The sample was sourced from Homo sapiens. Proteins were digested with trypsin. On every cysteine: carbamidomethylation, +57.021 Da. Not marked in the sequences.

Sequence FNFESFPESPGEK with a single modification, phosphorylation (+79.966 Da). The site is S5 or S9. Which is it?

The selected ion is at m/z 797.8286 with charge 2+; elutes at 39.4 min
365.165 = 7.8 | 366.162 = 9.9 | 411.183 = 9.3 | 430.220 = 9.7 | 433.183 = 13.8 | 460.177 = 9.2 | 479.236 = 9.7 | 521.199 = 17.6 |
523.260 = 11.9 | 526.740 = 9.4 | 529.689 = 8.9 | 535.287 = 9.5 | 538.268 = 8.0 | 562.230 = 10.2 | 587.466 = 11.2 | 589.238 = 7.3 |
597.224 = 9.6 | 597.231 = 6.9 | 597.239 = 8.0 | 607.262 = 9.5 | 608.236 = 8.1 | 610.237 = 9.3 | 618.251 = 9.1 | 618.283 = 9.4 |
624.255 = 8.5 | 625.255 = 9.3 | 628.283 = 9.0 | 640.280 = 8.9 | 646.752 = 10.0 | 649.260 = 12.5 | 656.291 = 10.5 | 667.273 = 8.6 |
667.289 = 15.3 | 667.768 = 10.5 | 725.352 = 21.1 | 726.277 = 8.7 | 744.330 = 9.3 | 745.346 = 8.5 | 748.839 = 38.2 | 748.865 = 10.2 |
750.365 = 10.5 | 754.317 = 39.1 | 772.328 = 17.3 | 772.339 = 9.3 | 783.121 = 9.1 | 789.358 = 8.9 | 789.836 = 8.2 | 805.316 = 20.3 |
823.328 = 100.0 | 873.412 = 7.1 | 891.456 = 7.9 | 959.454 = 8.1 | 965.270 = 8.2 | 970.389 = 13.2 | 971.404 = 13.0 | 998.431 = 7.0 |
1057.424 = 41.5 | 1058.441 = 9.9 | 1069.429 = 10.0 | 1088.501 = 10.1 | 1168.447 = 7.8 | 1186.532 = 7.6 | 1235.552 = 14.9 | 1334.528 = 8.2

Fits S9, not S5: b(6) at 772.328, y(7) at 823.328 and y(8) at 970.389. site: S9 | peptide: FNFESFPES(ph)PGEK.

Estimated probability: 99%
Assignments:
y(7): 823.33
y(9): 1057.42
b(6)-H2O: 754.32
precursor-H3PO4(2+): 748.84
y(7)-H3PO4: 725.35
y(7)-H2O: 805.32
b(4)-NH3: 521.20
b(6): 772.33
y(11)-H3PO4: 1235.55
y(8): 970.39
y(10)-H3PO4: 1088.50
b(5)-H2O: 607.26
y(11)-H3PO4(2+): 618.28
b(5): 625.26
y(6)-H3PO4: 628.28
y(6): 726.28
y(11)(2+): 667.27
b(5)-NH3: 608.24
y(9)-H3PO4: 959.45
y(10)-H2O: 1168.45
b(8): 998.43
y(5): 597.23